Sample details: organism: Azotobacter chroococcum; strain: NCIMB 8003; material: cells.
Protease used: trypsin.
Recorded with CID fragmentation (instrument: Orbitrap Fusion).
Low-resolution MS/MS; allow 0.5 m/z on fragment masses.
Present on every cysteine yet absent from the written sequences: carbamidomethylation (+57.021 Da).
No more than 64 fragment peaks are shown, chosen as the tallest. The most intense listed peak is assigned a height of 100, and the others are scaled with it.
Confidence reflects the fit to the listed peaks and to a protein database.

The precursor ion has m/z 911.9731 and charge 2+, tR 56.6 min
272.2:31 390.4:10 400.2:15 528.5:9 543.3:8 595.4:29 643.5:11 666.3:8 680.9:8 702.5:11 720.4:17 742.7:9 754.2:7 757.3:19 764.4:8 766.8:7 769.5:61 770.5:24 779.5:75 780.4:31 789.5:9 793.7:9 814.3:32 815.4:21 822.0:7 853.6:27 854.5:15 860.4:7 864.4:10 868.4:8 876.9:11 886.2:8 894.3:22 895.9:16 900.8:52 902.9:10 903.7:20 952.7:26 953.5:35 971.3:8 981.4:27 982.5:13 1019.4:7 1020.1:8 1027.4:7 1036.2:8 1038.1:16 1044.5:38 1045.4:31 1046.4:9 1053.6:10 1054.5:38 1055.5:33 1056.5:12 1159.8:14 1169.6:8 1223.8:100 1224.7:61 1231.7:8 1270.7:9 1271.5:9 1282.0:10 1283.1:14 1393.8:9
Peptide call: AIAERLDCDLLYSAGR 0.99
Chemical formula: C77H127N23O26S
Calculated mass: 1821.9043 Da
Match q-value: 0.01
Observed mass: 1821.932 Da
Residues the ladder does not order: I2-L6, C8-D9, Y12-R16
Assigned peaks:
mz,ion
779.5,y7
769.5,b7
1054.5,y9
1044.5,b9
780.4,y7 iso1
1045.4,b9 iso1
770.5,b7 iso1
876.9,y15(2+)
902.9,precursor-H2O(2+)
1271.5,b11 iso1
1270.7,b11
666.3,y6
1169.6,y10
1027.4,b9-NH3